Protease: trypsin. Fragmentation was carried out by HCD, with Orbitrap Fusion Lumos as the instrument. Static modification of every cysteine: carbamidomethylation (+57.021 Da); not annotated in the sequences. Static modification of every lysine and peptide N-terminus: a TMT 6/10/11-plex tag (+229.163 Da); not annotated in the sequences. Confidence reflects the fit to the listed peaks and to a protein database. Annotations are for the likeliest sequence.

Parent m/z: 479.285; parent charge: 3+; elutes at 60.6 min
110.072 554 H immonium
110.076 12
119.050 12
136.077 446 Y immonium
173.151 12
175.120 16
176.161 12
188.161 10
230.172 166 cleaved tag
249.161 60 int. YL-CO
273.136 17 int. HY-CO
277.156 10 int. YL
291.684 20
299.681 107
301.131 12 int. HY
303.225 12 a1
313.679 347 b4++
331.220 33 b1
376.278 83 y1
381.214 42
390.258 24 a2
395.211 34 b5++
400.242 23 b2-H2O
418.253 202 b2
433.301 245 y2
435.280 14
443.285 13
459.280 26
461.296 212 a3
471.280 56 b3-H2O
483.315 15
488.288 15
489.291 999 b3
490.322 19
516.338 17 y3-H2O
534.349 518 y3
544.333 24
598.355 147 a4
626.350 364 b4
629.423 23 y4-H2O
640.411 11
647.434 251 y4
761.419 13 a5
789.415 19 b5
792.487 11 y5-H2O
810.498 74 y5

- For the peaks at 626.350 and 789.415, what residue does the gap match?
  Spacing 163.065 -> tyrosine (Y), residue mass 163.063.

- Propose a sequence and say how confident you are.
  {"TSAHYLTGK": "99%"}

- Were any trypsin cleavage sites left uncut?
  None present.